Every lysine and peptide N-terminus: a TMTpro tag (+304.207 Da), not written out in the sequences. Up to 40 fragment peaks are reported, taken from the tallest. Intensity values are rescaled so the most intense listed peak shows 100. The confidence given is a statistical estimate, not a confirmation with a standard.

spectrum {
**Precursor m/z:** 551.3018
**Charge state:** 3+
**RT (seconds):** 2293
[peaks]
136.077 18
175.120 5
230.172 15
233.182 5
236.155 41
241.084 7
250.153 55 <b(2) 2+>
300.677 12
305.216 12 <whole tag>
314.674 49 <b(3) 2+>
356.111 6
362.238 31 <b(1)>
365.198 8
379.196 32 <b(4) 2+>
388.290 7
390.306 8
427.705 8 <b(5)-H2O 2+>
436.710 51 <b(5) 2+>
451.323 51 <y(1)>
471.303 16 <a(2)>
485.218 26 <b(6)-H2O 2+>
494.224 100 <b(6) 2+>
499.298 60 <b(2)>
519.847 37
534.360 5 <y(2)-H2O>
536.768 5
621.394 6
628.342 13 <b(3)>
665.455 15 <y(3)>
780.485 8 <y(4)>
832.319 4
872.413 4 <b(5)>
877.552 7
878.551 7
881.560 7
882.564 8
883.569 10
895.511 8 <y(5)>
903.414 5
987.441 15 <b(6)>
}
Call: GHEEDDITK - secure
Elemental formula: C58[13C]14H116N14[15N]4O25
Mass error: +7.6 ppm
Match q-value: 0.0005
Species: Mus musculus
Neutral mass: 1650.884 Da
Residues the ladder does not order: I7-T8

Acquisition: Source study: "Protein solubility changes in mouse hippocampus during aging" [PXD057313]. Sampled organism(s): Mus musculus. Conditions of this sample: run type: fraction series; material: hippocampus; fraction: 20. Digestion: trypsin. For these measurements the instrument was Orbitrap Exploris 480 and fragmentation was done by HCD.